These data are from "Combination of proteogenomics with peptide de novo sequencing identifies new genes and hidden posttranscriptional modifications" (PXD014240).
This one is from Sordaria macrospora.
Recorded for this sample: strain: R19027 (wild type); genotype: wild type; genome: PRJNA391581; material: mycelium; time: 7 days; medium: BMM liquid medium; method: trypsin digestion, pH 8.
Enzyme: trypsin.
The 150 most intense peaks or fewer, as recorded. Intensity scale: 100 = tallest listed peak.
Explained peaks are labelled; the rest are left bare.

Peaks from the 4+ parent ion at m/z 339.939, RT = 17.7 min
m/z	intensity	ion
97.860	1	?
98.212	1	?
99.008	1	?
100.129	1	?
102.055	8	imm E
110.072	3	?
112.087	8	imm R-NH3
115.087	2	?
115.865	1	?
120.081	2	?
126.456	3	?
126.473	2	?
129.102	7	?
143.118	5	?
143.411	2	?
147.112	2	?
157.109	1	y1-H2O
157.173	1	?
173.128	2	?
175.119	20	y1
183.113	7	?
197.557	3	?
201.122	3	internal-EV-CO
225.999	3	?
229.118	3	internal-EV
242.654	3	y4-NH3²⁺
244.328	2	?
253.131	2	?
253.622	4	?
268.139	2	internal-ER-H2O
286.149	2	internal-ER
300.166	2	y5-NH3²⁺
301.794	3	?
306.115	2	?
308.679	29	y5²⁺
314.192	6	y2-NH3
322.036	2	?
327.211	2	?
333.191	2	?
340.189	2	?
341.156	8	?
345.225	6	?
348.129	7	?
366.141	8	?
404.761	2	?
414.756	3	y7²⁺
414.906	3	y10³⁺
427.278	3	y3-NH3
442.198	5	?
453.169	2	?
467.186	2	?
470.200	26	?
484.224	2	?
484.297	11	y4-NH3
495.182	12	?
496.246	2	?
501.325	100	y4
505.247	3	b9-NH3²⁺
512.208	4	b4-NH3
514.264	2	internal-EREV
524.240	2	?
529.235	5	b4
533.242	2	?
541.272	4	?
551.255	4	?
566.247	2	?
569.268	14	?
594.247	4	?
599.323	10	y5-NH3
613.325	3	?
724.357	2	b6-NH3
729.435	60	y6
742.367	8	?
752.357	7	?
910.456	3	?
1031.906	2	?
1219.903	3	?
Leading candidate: NEREVLDGLRR (confident)
Elemental formula: C55H97N21O19 | Matched intensity: 58% | Cleavages seen: 6 of 10 | Source protein: Clathrin/coatomer adaptor adaptin-like N-terminal domain-containing protein (SMACR_04690, A0A8S8ZTF2) | Observed mass: 1355.727 Da